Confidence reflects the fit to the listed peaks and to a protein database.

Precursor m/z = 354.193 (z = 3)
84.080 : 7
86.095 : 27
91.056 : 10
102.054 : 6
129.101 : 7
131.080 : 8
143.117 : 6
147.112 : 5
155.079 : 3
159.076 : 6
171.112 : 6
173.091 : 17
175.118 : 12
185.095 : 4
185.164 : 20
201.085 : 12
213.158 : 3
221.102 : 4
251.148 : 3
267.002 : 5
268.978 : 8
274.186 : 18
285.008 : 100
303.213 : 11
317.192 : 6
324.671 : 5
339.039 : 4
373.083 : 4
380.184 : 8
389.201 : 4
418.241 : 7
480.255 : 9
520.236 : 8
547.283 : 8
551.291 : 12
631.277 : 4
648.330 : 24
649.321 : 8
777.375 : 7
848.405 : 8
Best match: LVAETEDRK - 99%
Elemental formula: C44H77N13O17 | Monoisotopic mass: 1059.5560 Da | Bonds covered: 7 of 8 | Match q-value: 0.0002 | Observed mass: 1059.557 Da | Order not fixed by the main ion series: L1-V2
Fragment assignments:
imm K-NH3	84.080
imm L/I	86.095
imm E	102.054
y1-H2O	129.101
y1	147.112
a2	185.164
b2	213.158
y2	303.213
y5++	324.671
y6-H2O++	380.184
y3	418.241
y4	547.283
y5	648.330
y6	777.375
y7	848.405

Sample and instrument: Yeast (Saccharomyces cerevisiae) strains expressing HA-tagged Tom40 or a Tom40-18 variant were compared with a pdr5-deletion strain carrying the empty p426-ADH vector, four replicates each. The design likely probes proteins associated with the mitochondrial outer membrane translocase Tom40. Sample details: organism: Saccharomyces cerevisiae. Enzymatic digestion was performed using trypsin. Fragmentation: HCD.